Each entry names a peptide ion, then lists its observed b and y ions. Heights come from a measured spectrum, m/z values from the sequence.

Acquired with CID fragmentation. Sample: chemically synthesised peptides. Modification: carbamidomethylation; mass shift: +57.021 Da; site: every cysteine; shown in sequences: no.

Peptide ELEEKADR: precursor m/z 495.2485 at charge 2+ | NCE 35
175.119 : 559 y1
243.134 : 150 b2
245.143 : 30 y4^2+
290.146 : 160 y2
309.664 : 140 y5^2+
361.183 : 490 y3
372.177 : 190 b3
374.185 : 230 y6^2+
408.193 : 80 b7^2+
430.727 : 559 y7^2+
489.278 : 999 y4
501.219 : 10 b4
618.321 : 360 y5
629.314 : 70 b5
700.351 : 30 b6
747.363 : 599 y6
815.378 : 519 b7
860.447 : 30 y7

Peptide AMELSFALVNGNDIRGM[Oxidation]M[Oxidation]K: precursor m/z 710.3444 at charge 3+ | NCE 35
203.085 : 20 b2
332.127 : 70 b3
384.199 : 10 y6^2+
441.712 : 20 y7^2+
445.212 : 60 b4
498.205 : 20 y4
527.244 : 70 y9^2+
532.244 : 60 b5
584.266 : 220 y10^2+
633.800 : 160 y11^2+
679.312 : 60 b6
690.342 : 140 y12^2+
725.861 : 320 y13^2+
750.349 : 40 b7
767.390 : 10 y6
799.395 : 450 y14^2+
842.911 : 639 y15^2+
844.925 : 30 b16^2+
863.433 : 50 b8
899.453 : 420 y16^2+
962.502 : 30 b9
963.974 : 999 y17^2+
991.960 : 10 b18^2+
1029.495 : 10 y18^2+
1076.544 : 10 b10
1133.566 : 10 b11

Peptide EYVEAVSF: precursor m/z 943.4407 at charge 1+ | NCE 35
293.113 : 10 b2
392.182 : 50 b3
521.224 : 30 b4
552.266 : 30 y5
592.261 : 320 b5
651.335 : 20 y6
691.330 : 999 b6
778.362 : 430 b7

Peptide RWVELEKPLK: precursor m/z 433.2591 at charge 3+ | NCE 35
147.113 : 278 y1
243.176 : 111 y4^2+
260.197 : 28 y2
286.153 : 139 b4^2+
343.188 : 111 b2
357.250 : 333 y3
364.239 : 416 y6^2+
407.216 : 166 b6^2+
442.256 : 416 b3
485.345 : 333 y4
519.790 : 111 b8^2+
571.299 : 999 b4
576.332 : 444 b9^2+
614.387 : 361 y5
684.383 : 250 b5
727.471 : 166 y6
813.425 : 278 b6
941.520 : 83 b7

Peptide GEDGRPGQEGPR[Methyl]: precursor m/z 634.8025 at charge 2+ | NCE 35
189.135 : 10 y1
329.169 : 10 y6^2+
343.209 : 160 y3
377.696 : 20 y7^2+
455.746 : 20 y8^2+
472.251 : 10 y4
484.257 : 999 y9^2+
515.221 : 100 b5
541.771 : 230 y10^2+
612.274 : 10 b6
754.384 : 250 y7
797.354 : 20 b8
926.396 : 180 b9
983.418 : 20 b10
1080.470 : 10 b11

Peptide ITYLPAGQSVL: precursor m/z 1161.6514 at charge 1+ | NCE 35
491.286 : 20 b4
503.282 : 20 y5
574.320 : 20 y6
659.376 : 200 b6
671.372 : 819 y7
716.398 : 50 b7
784.456 : 170 y8
844.456 : 210 b8
931.488 : 180 b9
947.520 : 110 y9
1030.557 : 999 b10
1048.567 : 90 y10

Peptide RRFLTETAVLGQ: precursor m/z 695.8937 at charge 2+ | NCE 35
204.098 : 44 y2
313.210 : 88 b2
317.182 : 66 y3
402.230 : 99 b6^2+
416.250 : 154 y4
452.754 : 110 b7^2+
460.278 : 44 b3
487.287 : 33 y5
488.272 : 351 b8^2+
537.806 : 571 b9^2+
573.362 : 99 b4
588.335 : 88 y6
594.348 : 571 b10^2+
617.843 : 263 y11^2+
622.859 : 999 b11^2+
674.410 : 801 b5
717.378 : 33 y7
803.452 : 132 b6
818.425 : 55 y8
904.500 : 22 b7
931.509 : 66 y9
975.537 : 241 b8
1074.605 : 55 b9
1078.578 : 22 y10
1187.690 : 110 b10
1234.679 : 33 y11
1244.711 : 241 b11

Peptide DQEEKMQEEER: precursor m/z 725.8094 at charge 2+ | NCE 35
244.093 : 98 b2
304.162 : 217 y2
373.135 : 119 b3
433.204 : 174 y3
475.224 : 43 y7^2+
502.178 : 119 b4
539.745 : 119 y8^2+
562.247 : 185 y4
574.232 : 22 b9^2+
604.267 : 185 y9^2+
630.273 : 43 b5
638.754 : 22 b10^2+
668.296 : 999 y10^2+
690.305 : 337 y5
761.313 : 152 b6
821.346 : 793 y6
889.372 : 87 b7
949.441 : 500 y7
1018.415 : 109 b8
1078.483 : 369 y8
1147.457 : 152 b9
1207.526 : 185 y9
1276.500 : 43 b10

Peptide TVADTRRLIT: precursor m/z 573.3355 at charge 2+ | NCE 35
201.123 : 50 b2
233.150 : 10 y2
329.722 : 100 y5^2+
380.245 : 999 y6^2+
387.187 : 40 b4
400.722 : 110 b7^2+
437.759 : 50 y7^2+
457.264 : 210 b8^2+
473.277 : 40 y8^2+
488.235 : 10 b5
502.335 : 50 y4
513.806 : 619 b9^2+
522.812 : 380 y9^2+
644.336 : 20 b6
759.484 : 20 y6
800.437 : 10 b7
945.548 : 10 y8